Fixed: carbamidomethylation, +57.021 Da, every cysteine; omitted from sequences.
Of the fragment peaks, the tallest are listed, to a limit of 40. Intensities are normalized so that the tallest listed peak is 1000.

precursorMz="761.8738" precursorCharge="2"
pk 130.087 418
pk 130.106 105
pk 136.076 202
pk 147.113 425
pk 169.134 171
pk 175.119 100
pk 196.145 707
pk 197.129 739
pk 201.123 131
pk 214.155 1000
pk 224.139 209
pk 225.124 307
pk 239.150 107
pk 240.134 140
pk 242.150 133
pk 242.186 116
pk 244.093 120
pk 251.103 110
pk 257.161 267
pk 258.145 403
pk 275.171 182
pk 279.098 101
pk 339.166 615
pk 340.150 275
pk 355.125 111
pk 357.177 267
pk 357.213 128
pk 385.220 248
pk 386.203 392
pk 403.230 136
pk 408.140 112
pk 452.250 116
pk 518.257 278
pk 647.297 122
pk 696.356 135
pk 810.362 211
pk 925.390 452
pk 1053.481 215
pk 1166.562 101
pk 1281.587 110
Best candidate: QIDLKDYEDQQK (prob. 0.99)
PTMs: none; Chemical formula: C65H103N17O25; Calculated monoisotopic mass: 1521.7311 Da; Measured neutral mass: 1521.733 Da; Residues whose order the peaks leave open: Q1-I2
Fragment ions:
* 130.087 = y1-NH3
* 136.076 = imm. Y
* 147.113 = y1
* 214.155 = a2
* 224.139 = b2-H2O
* 225.124 = b2-NH3
* 242.150 = b2
* 242.186 = LK internal
* 244.093 = DQ internal
* 251.103 = DY-CO internal
* 257.161 = y2-H2O
* 258.145 = y2-NH3
* 275.171 = y2
* 279.098 = DY internal
* 339.166 = b3-H2O
* 340.150 = b3-NH3
* 357.177 = b3
* 357.213 = DLK internal
* 385.220 = y3-H2O
* 386.203 = y3-NH3
* 403.230 = y3
* 408.140 = DYE internal
* 452.250 = b4-H2O
* 518.257 = y4
* 647.297 = y5
* 696.356 = b6-NH3
* 810.362 = y6
* 925.390 = y7
* 1053.481 = y8
* 1166.562 = y9
* 1281.587 = y10

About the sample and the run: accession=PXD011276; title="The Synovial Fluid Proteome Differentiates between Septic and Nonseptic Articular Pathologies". The sample was prepared from Equus caballus. The study profiles the equine synovial fluid proteome to find protein markers that separate septic from non-septic joint disease, and osteoarthritis from osteochondrosis. Synovial fluid from clinically diagnosed horses and from healthy abattoir joints was compared by label-free quantitative proteomics. The runs here cover the healthy, osteoarthritis and osteochondrosis groups. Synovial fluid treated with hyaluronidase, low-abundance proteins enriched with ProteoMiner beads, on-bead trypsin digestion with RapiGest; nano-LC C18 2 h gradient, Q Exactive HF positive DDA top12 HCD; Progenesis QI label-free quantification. Sample details: material: synovial fluid; health: osteoarthritis; extract: ProteoMiner low-abundance protein enrichment, on-bead tryptic digest. Digestion protease: trypsin.